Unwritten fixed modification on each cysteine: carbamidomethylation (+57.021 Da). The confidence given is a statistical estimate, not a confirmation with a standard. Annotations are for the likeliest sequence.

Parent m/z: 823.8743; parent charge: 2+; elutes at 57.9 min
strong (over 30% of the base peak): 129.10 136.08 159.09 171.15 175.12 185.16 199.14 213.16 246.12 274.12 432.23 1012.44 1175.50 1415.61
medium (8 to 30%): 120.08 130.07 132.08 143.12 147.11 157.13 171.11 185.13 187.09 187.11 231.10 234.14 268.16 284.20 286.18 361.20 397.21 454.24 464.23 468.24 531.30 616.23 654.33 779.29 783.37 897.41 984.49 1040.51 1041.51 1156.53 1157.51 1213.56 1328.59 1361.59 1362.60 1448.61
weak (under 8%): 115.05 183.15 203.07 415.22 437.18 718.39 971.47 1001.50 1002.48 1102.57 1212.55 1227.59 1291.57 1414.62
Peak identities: 147.11 is y1, 234.14 is y2, 397.21 is y3, 468.24 is y4, 654.33 is y5, 783.37 is y6, 897.41 is y7, 1012.44 is y8, 1175.50 is y9, 1448.61 is y11, 199.14 is b2, 286.18 is b3, 129.10 is y1-18, 268.16 is b3-18, 454.24 is b4-18, 171.15 is a2, 187.11 is int(VS), 246.12 is int(SW-28), 274.12 is int(SW), 437.18 is int(SWY), 136.08 is imm. Y, 159.09 is imm. W
Rank 1: VVSWYDNEWAYSK [confident, 99%]
Modifications: none
Calculated mass: 1645.7413 Da
Mass error: -4.4 ppm
Bond coverage: 11 of 12
Order not fixed by the main ion series: none

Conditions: Origin (species): Moorella thermoacetica ATCC 39073. The study asks how sporulation temperature affects the structure and protein composition of Moorella thermoacetica spores. Spores were produced at the optimal (55 °C) or low-limit (45 °C) temperature, and total spore protein extracts were compared by label-free shotgun proteomics on three biological replicates per temperature. The sample: strain: ATCC 39073; material: spores; treatment: sporulation at 55 °C; medium: meat liver agar; extract: total spore protein extract. Digestion enzyme: trypsin. The instrument was Exactive Plus, and the fragmentation method was HCD.